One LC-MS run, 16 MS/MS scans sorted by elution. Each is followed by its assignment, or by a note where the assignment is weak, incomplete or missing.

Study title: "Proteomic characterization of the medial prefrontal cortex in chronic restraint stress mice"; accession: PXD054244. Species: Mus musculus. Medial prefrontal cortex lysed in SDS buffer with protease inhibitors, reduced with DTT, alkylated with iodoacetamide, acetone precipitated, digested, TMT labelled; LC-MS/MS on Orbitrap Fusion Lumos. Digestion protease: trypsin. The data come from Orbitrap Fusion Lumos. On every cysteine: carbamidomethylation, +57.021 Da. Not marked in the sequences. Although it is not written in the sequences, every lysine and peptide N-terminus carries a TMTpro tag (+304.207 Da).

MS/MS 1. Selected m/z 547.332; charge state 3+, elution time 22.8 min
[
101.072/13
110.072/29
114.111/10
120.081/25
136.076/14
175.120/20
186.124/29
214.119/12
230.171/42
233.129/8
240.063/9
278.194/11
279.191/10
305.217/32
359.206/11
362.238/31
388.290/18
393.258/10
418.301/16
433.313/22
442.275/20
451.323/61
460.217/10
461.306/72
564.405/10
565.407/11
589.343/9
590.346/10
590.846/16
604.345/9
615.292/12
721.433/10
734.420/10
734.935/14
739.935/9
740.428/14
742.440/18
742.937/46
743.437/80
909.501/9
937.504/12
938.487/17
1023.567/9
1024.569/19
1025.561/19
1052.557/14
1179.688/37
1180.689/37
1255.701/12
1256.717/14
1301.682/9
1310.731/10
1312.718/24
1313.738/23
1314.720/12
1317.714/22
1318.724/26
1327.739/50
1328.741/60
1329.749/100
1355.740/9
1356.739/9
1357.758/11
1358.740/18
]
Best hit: GVPYSQRPK
Confidence: probable, 95%
Calculated monoisotopic mass: 1638.9703 Da; Backbone bonds with an ion: 3 of 8; Species: Mus musculus
Fragment matches: 451.323 is y1; 1179.688 is y7; 590.346 is y7^2+; 362.238 is b1; 461.306 is b2; 433.313 is a2; 101.072 is immonium Q; 136.076 is immonium Y; 305.217 is whole tag; 1180.689 is y7 M+1

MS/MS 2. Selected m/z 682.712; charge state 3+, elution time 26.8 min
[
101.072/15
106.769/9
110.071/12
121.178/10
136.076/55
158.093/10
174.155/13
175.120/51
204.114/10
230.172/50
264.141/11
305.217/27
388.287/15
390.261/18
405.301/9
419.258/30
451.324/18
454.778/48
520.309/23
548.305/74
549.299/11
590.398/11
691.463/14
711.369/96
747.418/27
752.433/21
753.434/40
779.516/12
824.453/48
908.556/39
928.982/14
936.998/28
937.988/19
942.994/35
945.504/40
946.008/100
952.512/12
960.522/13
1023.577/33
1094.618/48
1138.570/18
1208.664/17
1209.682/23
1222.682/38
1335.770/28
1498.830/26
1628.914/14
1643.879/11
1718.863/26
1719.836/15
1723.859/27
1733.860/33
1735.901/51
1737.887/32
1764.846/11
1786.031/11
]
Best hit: NEYLQADEATKR
Confidence: secure, 99%
Calculated monoisotopic mass: 2045.1039 Da; Backbone bonds with an ion: 9 of 11; Species: Mus musculus
Fragment matches: 175.120 is y1; 779.516 is y4; 390.261 is y4^2+; 908.556 is y5; 454.778 is y5^2+; 1023.577 is y6; 1094.618 is y7; 1222.682 is y8; 1335.770 is y9; 1498.830 is y10; 419.258 is b1; 548.305 is b2; 711.369 is b3; 824.453 is b4; 952.512 is b5; 1138.570 is b7; 158.093 is y1-17; 590.398 is y2-17; 520.309 is a2; 101.072 is immonium Q; 136.076 is immonium Y; 305.217 is whole tag

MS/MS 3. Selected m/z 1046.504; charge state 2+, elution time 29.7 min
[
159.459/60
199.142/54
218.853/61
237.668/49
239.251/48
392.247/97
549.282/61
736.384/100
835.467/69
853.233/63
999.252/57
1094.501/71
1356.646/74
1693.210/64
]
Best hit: SQTDVYNESTNLTCR
Confidence: probable, 90%
Calculated monoisotopic mass: 2090.9863 Da; Backbone bonds with an ion: 5 of 14; Species: Mus musculus
Fragment matches: 549.282 is y4; 1094.501 is y9; 1356.646 is y11; 392.247 is b1; 736.384 is b4; 835.467 is b5

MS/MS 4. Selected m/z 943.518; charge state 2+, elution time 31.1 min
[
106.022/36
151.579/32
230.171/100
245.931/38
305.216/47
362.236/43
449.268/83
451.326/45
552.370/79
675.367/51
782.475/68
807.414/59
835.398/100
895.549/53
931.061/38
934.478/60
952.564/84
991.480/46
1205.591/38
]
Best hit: GSPECVGLTETK
Confidence: secure, 99%
Calculated monoisotopic mass: 1885.0112 Da; Backbone bonds with an ion: 8 of 11; Species: Mus musculus
Fragment matches: 451.326 is y1; 552.370 is y2; 895.549 is y5; 952.564 is y6; 362.236 is b1; 449.268 is b2; 675.367 is b4; 835.398 is b5; 934.478 is b6; 991.480 is b7; 305.216 is whole tag

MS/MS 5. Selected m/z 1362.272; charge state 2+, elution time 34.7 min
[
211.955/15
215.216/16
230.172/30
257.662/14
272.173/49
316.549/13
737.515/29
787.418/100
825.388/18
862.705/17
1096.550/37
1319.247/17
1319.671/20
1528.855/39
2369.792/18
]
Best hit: KLDDDKPPDICLEPR
Confidence: probable, 90%
Calculated monoisotopic mass: 2722.5145 Da; Backbone bonds with an ion: 5 of 14; Species: Mus musculus
Fragment matches: 272.173 is y2; 787.418 is y6; 1096.550 is y9; 1528.855 is y10; 737.515 is b1

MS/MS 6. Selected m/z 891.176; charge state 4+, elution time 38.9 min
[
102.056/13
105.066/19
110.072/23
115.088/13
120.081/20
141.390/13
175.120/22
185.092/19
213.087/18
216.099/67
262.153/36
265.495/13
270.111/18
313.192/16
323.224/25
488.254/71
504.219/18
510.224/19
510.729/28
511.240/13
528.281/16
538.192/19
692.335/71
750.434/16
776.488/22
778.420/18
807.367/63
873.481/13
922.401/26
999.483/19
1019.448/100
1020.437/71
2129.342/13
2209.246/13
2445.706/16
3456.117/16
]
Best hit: SQLQALHIGMDSSSIGSGPGDAEPDDGFPESR
Confidence: uncertain, 60%
Other contenders: something unlisted [uncertain, 40%]
Fragment matches: 175.120 is y1; 262.153 is y2; 488.254 is y4; 692.335 is y6; 807.367 is y7; 922.401 is y8; 1019.448 is y9; 510.224 is y9^2+; 185.092 is PD-28 internal; 213.087 is PD internal; 270.111 is PGD internal; 102.056 is immonium E; 110.072 is immonium H; 120.081 is immonium F

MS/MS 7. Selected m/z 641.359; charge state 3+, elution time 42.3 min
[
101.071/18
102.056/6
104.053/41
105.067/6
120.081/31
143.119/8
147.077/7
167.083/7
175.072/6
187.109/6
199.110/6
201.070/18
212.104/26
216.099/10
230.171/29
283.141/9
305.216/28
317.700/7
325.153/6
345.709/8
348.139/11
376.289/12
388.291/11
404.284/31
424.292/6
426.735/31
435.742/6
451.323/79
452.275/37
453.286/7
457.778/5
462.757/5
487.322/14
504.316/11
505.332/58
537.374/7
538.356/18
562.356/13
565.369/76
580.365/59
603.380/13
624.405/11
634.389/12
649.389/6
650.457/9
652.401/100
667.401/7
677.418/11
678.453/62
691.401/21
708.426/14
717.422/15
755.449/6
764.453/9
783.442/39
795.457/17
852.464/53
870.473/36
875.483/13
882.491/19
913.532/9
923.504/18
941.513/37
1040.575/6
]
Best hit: VTFMSAVSSQEK
Confidence: secure, 99%
Calculated monoisotopic mass: 1921.0476 Da; Backbone bonds with an ion: 11 of 11; Species: Mus musculus
Fragment matches: 451.323 is y1; 580.365 is y2; 708.426 is y3; 795.457 is y4; 882.491 is y5; 404.284 is b1; 505.332 is b2; 652.401 is b3; 783.442 is b4; 870.473 is b5; 941.513 is b6; 1040.575 is b7; 562.356 is y2-18; 691.401 is y3-17; 345.709 is y3-18^2+; 487.322 is b2-18; 634.389 is b3-18; 852.464 is b5-18; 923.504 is b6-18; 376.289 is a1; 624.405 is a3; 755.449 is a4; 147.077 is SS-28 internal; 175.072 is SS internal; 187.109 is VS internal; 216.099 is SQ internal; 101.071 is immonium Q; 102.056 is immonium E; 104.053 is immonium M; 120.081 is immonium F; 305.216 is whole tag
Looks chimeric with: GAAVNLTLVTPEK, 3+, precursor 641.06. Ions: 504.316 is b3; 603.380 is b4; 677.418 is y3; 717.422 is b5

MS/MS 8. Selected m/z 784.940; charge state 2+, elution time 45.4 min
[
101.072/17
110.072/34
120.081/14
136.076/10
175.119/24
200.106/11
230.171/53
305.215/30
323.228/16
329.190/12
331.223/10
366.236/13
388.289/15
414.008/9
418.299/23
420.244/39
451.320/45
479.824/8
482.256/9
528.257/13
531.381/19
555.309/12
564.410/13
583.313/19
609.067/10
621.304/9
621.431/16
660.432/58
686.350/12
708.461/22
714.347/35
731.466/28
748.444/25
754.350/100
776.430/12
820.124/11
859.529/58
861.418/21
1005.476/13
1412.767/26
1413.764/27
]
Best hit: DYMFSGLK
Confidence: secure, 99%
Calculated monoisotopic mass: 1567.8565 Da; Backbone bonds with an ion: 7 of 7; Species: Mus musculus
Fragment matches: 451.320 is y1; 564.410 is y2; 621.431 is y3; 708.461 is y4; 420.244 is b1; 583.313 is b2; 714.347 is b3; 861.418 is b4; 1005.476 is b6; 555.309 is a2; 686.350 is a3; 776.430 is precursor-17^2+; 120.081 is immonium F; 136.076 is immonium Y; 305.215 is whole tag

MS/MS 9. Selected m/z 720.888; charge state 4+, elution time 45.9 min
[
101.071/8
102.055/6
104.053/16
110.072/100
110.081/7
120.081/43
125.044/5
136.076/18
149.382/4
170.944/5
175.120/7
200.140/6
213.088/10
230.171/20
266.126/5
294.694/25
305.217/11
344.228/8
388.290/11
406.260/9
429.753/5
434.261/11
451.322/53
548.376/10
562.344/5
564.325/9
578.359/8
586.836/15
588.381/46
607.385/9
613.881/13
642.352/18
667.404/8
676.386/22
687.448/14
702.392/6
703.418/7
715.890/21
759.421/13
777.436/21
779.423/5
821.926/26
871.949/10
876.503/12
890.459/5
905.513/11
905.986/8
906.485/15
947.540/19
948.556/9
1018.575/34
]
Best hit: ELETVAAHQFPDVSFSMVHK
Confidence: secure, 99%
Calculated monoisotopic mass: 2879.5137 Da; Backbone bonds with an ion: 13 of 19; Species: Mus musculus
Fragment matches: 451.322 is y1; 588.381 is y2; 294.694 is y2^2+; 687.448 is y3; 344.228 is y3^2+; 905.513 is y5; 434.261 is b1; 676.386 is b3; 777.436 is b4; 876.503 is b5; 947.540 is b6; 1018.575 is b7; 642.352 is b9^2+; 715.890 is b10^2+; 821.926 is b12^2+; 759.421 is b4-18; 406.260 is a1; 213.088 is PD internal; 266.126 is HQ internal; 101.071 is immonium Q; 102.055 is immonium E; 104.053 is immonium M; 110.072 is immonium H; 120.081 is immonium F; 305.217 is whole tag

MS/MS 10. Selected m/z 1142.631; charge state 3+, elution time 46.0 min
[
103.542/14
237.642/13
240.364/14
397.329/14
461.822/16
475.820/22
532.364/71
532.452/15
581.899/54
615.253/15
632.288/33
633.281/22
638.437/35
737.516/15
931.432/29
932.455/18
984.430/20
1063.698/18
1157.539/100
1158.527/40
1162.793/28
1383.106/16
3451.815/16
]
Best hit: KNVLVIGTTGSQTTFLPEGELPECAR
Confidence: probable, 90%
Calculated monoisotopic mass: 3424.8521 Da; Backbone bonds with an ion: 8 of 25; Species: Mus musculus
Fragment matches: 632.288 is y5; 931.432 is y8; 1157.539 is y10; 737.516 is b1; 475.820 is b3^2+; 1063.698 is b4; 532.364 is b4^2+; 1162.793 is b5; 581.899 is b5^2+; 638.437 is b6^2+; 615.253 is y5-17

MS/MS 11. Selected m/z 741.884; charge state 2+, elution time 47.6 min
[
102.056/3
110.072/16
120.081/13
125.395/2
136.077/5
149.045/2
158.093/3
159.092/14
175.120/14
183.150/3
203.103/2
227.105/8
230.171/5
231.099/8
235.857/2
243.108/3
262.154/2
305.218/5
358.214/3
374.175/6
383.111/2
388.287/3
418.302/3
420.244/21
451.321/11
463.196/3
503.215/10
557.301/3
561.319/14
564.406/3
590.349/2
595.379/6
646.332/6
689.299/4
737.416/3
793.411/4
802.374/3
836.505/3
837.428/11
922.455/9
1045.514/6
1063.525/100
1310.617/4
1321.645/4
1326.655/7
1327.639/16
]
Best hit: DPEFEWLSR
Confidence: secure, 99%
Calculated monoisotopic mass: 1481.7475 Da; Backbone bonds with an ion: 6 of 8; Species: Mus musculus
Fragment matches: 175.120 is y1; 262.154 is y2; 561.319 is y4; 837.428 is y6; 1063.525 is y8; 420.244 is b1; 646.332 is b3; 793.411 is b4; 922.455 is b5; 158.093 is y1-17; 358.214 is y3-17; 1045.514 is y8-18; 227.105 is PE internal; 374.175 is PEF internal; 503.215 is PEFE internal; 689.299 is PEFEW internal; 102.056 is immonium E; 120.081 is immonium F; 159.092 is immonium W; 305.218 is whole tag

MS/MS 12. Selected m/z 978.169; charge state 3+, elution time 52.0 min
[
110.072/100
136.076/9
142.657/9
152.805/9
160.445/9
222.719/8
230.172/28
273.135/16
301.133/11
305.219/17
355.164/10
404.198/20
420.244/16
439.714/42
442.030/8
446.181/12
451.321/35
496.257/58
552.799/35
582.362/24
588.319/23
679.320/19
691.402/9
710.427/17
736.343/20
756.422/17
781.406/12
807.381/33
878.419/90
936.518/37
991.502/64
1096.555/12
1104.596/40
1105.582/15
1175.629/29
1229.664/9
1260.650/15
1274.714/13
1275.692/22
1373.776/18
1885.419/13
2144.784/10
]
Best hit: DGSDGAALLAVVHYYCPEQMK
Confidence: secure, 99%
Calculated monoisotopic mass: 2931.4756 Da; Backbone bonds with an ion: 15 of 20; Species: Mus musculus
Fragment matches: 451.321 is y1; 582.362 is y2; 710.427 is y3; 936.518 is y5; 1096.555 is y6; 420.244 is b1; 679.320 is b4; 736.343 is b5; 807.381 is b6; 878.419 is b7; 991.502 is b8; 1104.596 is b9; 1175.629 is b10; 1274.714 is b11; 1373.776 is b12; 273.135 is HY-28 internal; 301.133 is HY internal; 355.164 is PEQ internal; 110.072 is immonium H; 136.076 is immonium Y

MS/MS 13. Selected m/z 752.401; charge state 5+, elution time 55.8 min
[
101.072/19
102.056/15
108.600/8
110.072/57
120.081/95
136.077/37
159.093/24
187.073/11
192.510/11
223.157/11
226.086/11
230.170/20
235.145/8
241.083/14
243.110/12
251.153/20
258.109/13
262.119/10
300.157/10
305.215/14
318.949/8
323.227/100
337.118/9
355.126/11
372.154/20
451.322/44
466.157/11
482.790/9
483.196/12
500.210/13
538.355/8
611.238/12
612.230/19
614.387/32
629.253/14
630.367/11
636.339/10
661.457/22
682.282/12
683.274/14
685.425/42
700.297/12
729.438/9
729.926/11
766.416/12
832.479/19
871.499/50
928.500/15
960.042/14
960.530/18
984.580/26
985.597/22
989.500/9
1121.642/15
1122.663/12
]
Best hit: QENQEAVGGFFSQIGELYVVHHLWAYK
Confidence: probable, 90%
Calculated monoisotopic mass: 3756.9550 Da; Backbone bonds with an ion: 7 of 26; Species: Mus musculus
Fragment matches: 451.322 is y1; 614.387 is y2; 685.425 is y3; 871.499 is y4; 984.580 is y5; 1121.642 is y6; 960.042 is y13^2+; 262.119 is GGF internal; 300.157 is EAV internal; 372.154 is ENQ internal; 101.072 is immonium Q; 102.056 is immonium E; 110.072 is immonium H; 120.081 is immonium F; 136.077 is immonium Y; 159.093 is immonium W; 305.215 is whole tag

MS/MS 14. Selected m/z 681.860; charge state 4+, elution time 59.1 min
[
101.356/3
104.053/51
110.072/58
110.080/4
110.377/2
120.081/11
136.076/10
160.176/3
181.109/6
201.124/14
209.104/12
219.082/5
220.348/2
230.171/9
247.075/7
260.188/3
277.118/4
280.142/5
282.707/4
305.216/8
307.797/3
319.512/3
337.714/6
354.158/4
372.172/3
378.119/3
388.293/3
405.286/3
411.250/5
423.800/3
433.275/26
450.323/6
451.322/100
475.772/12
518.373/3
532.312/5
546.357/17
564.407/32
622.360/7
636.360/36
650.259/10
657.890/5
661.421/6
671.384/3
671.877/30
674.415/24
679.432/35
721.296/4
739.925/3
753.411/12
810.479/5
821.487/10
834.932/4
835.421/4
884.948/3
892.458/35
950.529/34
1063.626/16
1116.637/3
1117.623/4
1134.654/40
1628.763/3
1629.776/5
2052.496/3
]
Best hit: QIQFEIAHAYYDMMDLK
Confidence: secure, 99%
Calculated monoisotopic mass: 2723.3948 Da; Backbone bonds with an ion: 15 of 16; Species: Mus musculus
Fragment matches: 451.322 is y1; 564.407 is y2; 282.707 is y2^2+; 679.432 is y3; 810.479 is y4; 433.275 is b1; 546.357 is b2; 674.415 is b3; 821.487 is b4; 950.529 is b5; 1063.626 is b6; 1134.654 is b7; 636.360 is b8^2+; 671.877 is b9^2+; 753.411 is b10^2+; 892.458 is b12^2+; 661.421 is y3-18; 1116.637 is b7-18; 1117.623 is b7-17; 181.109 is AH-28 internal; 209.104 is AH internal; 219.082 is DM-28 internal; 247.075 is DM internal; 277.118 is FE internal; 280.142 is AHA internal; 378.119 is DMM internal; 104.053 is immonium M; 110.072 is immonium H; 120.081 is immonium F; 136.076 is immonium Y; 305.216 is whole tag

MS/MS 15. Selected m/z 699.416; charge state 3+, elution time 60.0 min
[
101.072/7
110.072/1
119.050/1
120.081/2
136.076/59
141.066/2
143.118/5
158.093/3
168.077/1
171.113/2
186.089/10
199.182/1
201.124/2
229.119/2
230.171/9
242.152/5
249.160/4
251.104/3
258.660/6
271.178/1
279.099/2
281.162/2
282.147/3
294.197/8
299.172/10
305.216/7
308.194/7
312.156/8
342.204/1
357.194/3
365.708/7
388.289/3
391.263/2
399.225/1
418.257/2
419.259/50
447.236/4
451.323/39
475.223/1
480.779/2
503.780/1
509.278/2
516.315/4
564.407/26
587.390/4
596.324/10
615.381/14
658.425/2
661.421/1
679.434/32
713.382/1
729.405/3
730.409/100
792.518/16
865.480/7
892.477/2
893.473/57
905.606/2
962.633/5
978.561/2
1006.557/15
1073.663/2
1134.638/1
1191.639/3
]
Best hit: NPVDYIQGLLDLK
Confidence: secure, 99%
Calculated monoisotopic mass: 2095.2174 Da; Backbone bonds with an ion: 12 of 12
Fragment matches: 451.323 is y1; 564.407 is y2; 679.434 is y3; 792.518 is y4; 905.606 is y5; 962.633 is y6; 419.259 is b1; 516.315 is b2; 615.381 is b3; 730.409 is b4; 893.473 is b5; 1006.557 is b6; 1191.639 is b8; 661.421 is y3-18; 1073.663 is y7-17; 713.382 is b4-17; 391.263 is a1; 587.390 is a3; 865.480 is a5; 978.561 is a6; 143.118 is GL-28 internal; 158.093 is QG-28 internal; 171.113 is GL internal; 186.089 is QG internal; 201.124 is LD-28 internal; 229.119 is LD internal; 242.152 is IQ internal; 251.104 is DY-28 internal; 279.099 is DY internal; 299.172 is IQG internal; 312.156 is PVD internal; 342.204 is LLD internal; 399.225 is GLLD internal; 475.223 is PVDY internal; 101.072 is immonium Q; 136.076 is immonium Y; 305.216 is whole tag

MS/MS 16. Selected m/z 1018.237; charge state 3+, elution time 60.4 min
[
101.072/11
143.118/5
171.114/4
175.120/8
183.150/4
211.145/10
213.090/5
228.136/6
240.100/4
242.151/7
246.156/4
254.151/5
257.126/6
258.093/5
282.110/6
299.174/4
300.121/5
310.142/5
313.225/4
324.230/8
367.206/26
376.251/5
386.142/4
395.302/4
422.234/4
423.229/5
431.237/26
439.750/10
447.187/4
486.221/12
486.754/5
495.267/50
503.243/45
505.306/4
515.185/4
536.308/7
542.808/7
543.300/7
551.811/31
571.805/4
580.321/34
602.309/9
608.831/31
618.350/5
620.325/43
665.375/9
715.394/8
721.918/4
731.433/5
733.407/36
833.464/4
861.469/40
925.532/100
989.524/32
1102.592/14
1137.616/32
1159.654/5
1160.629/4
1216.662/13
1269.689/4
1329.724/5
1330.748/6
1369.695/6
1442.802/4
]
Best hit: AEDLQQLGGLLAVATMPDPLLVPCAR
Confidence: probable, 90%
Calculated monoisotopic mass: 3051.6422 Da; Backbone bonds with an ion: 17 of 25; Species: Mus musculus
Fragment matches: 175.120 is y1; 246.156 is y2; 503.243 is y4; 602.309 is y5; 715.394 is y6; 925.532 is y8; 1137.616 is y10; 1369.695 is y12; 1160.629 is y22^2+; 376.251 is b1; 620.325 is b3; 733.407 is b4; 861.469 is b5; 989.524 is b6; 1102.592 is b7; 1216.662 is b9; 1329.724 is b10; 1442.802 is b11; 486.221 is y4-17; 143.118 is LG-28 internal; 171.114 is LG internal; 183.150 is PL-28 internal; 211.145 is PL internal; 228.136 is LGG internal; 242.151 is LQ internal; 257.126 is QQ internal; 258.093 is PC internal; 299.174 is QLG internal; 310.142 is PDP internal; 324.230 is PLL internal; 536.308 is PDPLL internal; 101.072 is immonium Q